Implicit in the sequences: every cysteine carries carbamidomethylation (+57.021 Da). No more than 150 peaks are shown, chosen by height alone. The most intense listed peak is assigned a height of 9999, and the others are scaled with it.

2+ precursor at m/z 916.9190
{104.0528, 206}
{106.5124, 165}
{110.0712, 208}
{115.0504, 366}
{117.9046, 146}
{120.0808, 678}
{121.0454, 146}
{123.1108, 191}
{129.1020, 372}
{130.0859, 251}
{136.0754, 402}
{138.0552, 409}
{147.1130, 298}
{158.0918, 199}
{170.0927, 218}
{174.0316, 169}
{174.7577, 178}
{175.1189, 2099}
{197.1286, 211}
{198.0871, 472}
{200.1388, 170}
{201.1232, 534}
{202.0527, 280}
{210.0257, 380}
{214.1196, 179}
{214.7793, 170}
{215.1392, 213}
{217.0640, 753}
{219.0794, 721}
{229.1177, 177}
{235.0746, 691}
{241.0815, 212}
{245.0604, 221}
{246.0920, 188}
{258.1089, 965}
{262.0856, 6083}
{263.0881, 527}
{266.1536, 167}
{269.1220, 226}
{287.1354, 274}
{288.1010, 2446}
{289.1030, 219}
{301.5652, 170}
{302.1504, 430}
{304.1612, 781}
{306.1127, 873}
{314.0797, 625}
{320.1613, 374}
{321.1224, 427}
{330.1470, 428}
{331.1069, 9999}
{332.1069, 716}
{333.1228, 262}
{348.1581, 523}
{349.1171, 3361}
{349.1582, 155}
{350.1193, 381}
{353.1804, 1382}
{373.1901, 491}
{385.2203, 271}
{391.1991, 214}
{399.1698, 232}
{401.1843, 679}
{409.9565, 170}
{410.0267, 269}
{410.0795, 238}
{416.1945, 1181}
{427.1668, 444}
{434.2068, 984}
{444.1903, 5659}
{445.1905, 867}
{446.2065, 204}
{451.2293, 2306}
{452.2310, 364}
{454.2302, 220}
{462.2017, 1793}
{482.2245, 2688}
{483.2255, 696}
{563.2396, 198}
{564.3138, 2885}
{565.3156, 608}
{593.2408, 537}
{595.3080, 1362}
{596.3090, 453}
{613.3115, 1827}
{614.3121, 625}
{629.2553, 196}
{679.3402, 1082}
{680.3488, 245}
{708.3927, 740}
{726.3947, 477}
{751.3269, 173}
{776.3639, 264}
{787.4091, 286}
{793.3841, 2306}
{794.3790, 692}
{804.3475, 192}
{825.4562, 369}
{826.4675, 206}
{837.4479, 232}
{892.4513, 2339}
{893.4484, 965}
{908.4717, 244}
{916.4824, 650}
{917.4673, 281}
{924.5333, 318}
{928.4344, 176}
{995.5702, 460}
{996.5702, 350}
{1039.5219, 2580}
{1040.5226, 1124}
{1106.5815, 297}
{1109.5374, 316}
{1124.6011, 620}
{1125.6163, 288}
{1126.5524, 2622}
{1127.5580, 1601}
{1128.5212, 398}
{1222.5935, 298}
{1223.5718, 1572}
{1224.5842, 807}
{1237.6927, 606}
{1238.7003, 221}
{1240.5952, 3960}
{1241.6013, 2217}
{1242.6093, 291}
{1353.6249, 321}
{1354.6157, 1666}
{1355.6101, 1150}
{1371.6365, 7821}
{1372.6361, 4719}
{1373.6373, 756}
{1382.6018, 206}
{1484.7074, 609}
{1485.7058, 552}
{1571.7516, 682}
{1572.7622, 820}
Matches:
1) [Carbamyl]-AM[Oxidation]SIMNSFVNDIFER - strong, 90%
Formula: C78H121N21O26S2; Calculated monoisotopic mass: 1831.8233 Da; Precursor error: +0.1 ppm; Bonds covered: 14 of 14; Measured neutral mass: 1831.823 Da
Ion assignments: [(175.12, "y_1"), (304.16, "y_2"), (451.23, "y_3"), (564.31, "y_4"), (679.34, "y_5"), (793.38, "y_6"), (892.45, "y_7"), (1039.52, "y_8"), (1126.55, "y_9"), (1240.60, "y_10"), (1371.64, "y_11"), (1484.71, "y_12"), (1571.75, "y_13"), (115.05, "b_1"), (262.09, "b_2"), (349.12, "b_3"), (462.20, "b_4"), (593.24, "b_5"), (1382.60, "b_12"), (158.09, "y_1-NH3"), (287.14, "y_2-NH3"), (434.21, "y_3-NH3"), (776.36, "y_6-NH3"), (1222.59, "y_10-H2O"), (1223.57, "y_10-NH3"), (1353.62, "y_11-H2O"), (1354.62, "y_11-NH3"), (198.09, "b_2-CH4SO"), (331.11, "b_3-H2O"), (444.19, "b_4-H2O"), (321.12, "a_3"), (201.12, "internal-SI"), (214.12, "internal-VN"), (217.06, "internal-M[Oxidation]S-H2O"), (229.12, "internal-DI"), (235.07, "internal-M[Oxidation]S"), (246.09, "internal-MN"), (330.15, "internal-M[Oxidation]SI-H2O"), (333.12, "internal-MNS"), (348.16, "internal-M[Oxidation]SI"), (446.21, "internal-SIMN"), (104.05, "immonium M"), (120.08, "immonium F"), (263.09, "b_2 iso1"), (332.11, "b_3-H2O iso1"), (349.16, "internal-M[Oxidation]SI iso1"), (350.12, "b_3 iso1"), (445.19, "b_4-H2O iso1"), (452.23, "y_3 iso1"), (565.32, "y_4 iso1"), (680.35, "y_5 iso1"), (893.45, "y_7 iso1"), (1040.52, "y_8 iso1"), (1127.56, "y_9 iso1"), (1224.58, "y_10-NH3 iso1"), (1241.60, "y_10 iso1"), (1242.61, "y_10 iso2"), (1355.61, "y_11-NH3 iso1"), (1372.64, "y_11 iso1"), (1373.64, "y_11 iso2"), (1485.71, "y_12 iso1"), (1572.76, "y_13 iso1")]

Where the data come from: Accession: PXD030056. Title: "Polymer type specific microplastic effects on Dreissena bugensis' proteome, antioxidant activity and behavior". Species sampled: Dreissena rostriformis bugensis. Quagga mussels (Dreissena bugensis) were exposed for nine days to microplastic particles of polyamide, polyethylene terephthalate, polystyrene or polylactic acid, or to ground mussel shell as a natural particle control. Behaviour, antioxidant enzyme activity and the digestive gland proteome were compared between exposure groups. Digestive gland lysed in urea/thiourea/CHAPS buffer, sonicated, reduced, alkylated and trypsin-digested in solution; nano-LC on PepMap C18 (50 cm) with 170 min gradient; Q Exactive HF-X data-dependent acquisition, top 15. Recorded for this sample: material: digestive gland. The peptides come from proteins digested with trypsin. Instrument = Q Exactive HF-X.